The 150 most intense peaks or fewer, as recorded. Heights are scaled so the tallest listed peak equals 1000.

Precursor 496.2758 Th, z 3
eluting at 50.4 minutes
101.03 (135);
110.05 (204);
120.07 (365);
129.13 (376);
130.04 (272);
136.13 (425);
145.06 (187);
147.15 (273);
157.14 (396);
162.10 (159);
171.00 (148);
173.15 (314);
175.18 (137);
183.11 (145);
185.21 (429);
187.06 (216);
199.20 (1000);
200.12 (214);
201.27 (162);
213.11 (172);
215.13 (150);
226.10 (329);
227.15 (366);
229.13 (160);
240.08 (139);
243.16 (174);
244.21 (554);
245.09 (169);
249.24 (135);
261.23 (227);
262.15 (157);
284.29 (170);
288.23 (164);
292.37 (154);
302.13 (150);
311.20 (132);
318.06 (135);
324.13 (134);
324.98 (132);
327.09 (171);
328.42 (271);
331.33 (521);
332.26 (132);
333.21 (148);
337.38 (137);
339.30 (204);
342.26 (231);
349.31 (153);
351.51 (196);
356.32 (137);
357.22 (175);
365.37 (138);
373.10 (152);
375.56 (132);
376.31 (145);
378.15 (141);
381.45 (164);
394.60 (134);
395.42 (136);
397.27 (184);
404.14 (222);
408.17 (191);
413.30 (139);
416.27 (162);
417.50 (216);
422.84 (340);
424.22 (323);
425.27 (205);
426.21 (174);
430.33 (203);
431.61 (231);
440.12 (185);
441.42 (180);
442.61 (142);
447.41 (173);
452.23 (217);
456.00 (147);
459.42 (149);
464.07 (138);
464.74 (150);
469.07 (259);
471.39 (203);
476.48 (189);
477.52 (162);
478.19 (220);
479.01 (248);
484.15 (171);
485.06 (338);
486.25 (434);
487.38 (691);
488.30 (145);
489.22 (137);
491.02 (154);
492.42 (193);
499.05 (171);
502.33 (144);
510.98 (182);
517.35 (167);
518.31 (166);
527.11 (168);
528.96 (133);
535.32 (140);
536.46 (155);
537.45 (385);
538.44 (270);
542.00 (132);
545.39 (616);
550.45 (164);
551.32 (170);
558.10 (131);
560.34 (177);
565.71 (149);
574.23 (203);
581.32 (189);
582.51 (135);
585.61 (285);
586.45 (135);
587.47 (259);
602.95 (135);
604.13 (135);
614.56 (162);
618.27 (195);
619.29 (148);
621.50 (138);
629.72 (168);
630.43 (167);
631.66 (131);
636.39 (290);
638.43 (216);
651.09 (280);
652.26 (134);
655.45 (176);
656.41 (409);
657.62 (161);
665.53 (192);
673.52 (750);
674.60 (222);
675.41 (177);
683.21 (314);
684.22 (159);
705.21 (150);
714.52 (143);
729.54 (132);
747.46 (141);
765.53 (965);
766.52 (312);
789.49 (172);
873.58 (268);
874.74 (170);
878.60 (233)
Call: IATAEQSLQTLSPK
Assignment confidence: 0.99
Molecular formula: C64H111N17O23; Calculated monoisotopic mass: 1485.8039 Da; Bond coverage: 9 of 13; From protein: Transmembrane protein (TGME49_314260, A0A125YJB2); Protein positions: 134-147
Ions assigned: 147.15 y1, 244.21 y2, 331.33 y3, 545.39 y5, 673.52 y6, 873.58 y8, 185.21 b2, 357.22 b4, 486.25 b5, 129.13 y1-H2O, 339.30 b4-H2O, 157.14 a2, 674.60 y6 iso1, 874.74 y8 iso1

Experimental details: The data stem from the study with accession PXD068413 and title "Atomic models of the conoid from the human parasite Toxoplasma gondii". Derived from Toxoplasma gondii. enzyme=trypsin. MS used: Orbitrap Eclipse. Low-resolution MS/MS; allow 0.5 m/z on fragment masses.